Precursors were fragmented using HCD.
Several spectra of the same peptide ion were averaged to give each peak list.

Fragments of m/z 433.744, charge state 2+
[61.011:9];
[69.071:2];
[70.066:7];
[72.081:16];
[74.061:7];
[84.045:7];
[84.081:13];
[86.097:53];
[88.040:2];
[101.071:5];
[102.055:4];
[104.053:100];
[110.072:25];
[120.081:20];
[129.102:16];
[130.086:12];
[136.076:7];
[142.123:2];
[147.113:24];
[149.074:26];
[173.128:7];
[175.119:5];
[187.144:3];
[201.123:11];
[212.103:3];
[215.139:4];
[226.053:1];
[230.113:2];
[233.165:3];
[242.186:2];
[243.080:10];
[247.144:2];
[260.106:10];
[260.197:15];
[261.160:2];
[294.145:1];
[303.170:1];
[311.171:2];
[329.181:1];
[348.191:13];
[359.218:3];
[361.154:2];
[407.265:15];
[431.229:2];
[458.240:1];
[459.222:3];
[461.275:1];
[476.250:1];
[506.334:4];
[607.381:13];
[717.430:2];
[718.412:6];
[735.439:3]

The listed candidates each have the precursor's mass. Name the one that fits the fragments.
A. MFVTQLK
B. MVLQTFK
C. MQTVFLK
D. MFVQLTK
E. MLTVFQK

C

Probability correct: 0.99
Peak annotations:
- immonium V, 72.081
- immonium T, 74.061
- immonium Q-NH3, 84.045
- immonium K-NH3, 84.081
- immonium L/I, 86.097
- immonium Q, 101.071
- immonium M, 104.053
- immonium F, 120.081
- y1-H2O, 129.102
- y1-NH3, 130.086
- y1, 147.113
- internal TV-CO, 173.128
- internal TV, 201.123
- internal QT-H2O, 212.103
- internal QT, 230.113
- internal FL-CO, 233.165
- y2-H2O, 242.186
- b2-NH3, 243.080
- internal VF, 247.144
- b2, 260.106
- y2, 260.197
- internal FL, 261.160
- internal QTV-H2O, 311.171
- internal QTV, 329.181
- internal TVF, 348.191
- y6-H2O++, 359.218
- b3, 361.154
- y3, 407.265
- internal TVFL, 461.275
- internal QTVF, 476.250
- y4, 506.334
- y5, 607.381
- y6-H2O, 717.430
- y6-NH3, 718.412
- y6, 735.439